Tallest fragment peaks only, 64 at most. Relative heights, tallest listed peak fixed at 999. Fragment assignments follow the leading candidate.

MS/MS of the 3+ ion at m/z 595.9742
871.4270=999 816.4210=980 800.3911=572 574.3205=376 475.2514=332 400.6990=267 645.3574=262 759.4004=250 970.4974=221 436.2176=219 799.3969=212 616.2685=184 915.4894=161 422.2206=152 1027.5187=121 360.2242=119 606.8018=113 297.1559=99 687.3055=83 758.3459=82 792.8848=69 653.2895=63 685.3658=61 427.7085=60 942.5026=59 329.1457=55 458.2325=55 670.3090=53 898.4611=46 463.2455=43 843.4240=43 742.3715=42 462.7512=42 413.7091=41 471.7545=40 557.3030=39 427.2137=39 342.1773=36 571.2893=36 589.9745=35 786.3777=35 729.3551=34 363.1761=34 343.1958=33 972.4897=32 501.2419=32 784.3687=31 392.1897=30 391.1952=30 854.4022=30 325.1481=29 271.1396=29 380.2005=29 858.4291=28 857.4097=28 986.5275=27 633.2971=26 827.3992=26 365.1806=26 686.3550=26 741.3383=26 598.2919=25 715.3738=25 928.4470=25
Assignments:
| m/z | ion |
|---|---|
| 271.14 | internal VGN |
| 329.15 | internal VDN |
| 342.18 | internal AVGN |
| 343.20 | y3-17 |
| 360.22 | y3 |
| 380.20 | y7^2+ |
| 392.19 | b7-17^2+ |
| 400.70 | b7^2+ |
| 427.21 | b8-18^2+ |
| 427.71 | b8-17^2+ |
| 436.22 | b8^2+ |
| 475.25 | y4 |
| 501.24 | internal DRTQ |
| 557.30 | b5 |
| 571.29 | b11^2+ |
| 574.32 | y5 |
| 589.97 | precursor-18^3+ |
| 598.29 | b12-17^2+ |
| 606.80 | b12^2+ |
| 645.36 | y6 |
| 685.37 | b6 |
| 742.37 | y7-17 |
| 759.40 | y7 |
| 792.88 | y15-17^2+ |
| 799.40 | y8-17 |
| 800.39 | b7 |
| 816.42 | y8 |
| 854.40 | b8-17 |
| 871.43 | b8 |
| 898.46 | y9-17 |
| 915.49 | y9 |
| 942.50 | a9 |
| 970.50 | b9 |
| 986.53 | y10 |
| 1027.52 | b10 |
Interpretation: AIDRTQDAVGNAVDNVK
Match confidence: 99%
Runners-up: none in contention
Molecular formula: C73H124N24O28
Matched intensity: 81%
Bond coverage: 10 of 16
Protein match: DUF676 domain-containing protein (MXAN_2037, Q1DAQ6)
Precursor neutral mass: 1784.901 Da

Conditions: Source organism: Myxococcus xanthus DK 1622. Digestion of the proteins employed trypsin. Measured on Orbitrap Exploris 480 (HCD).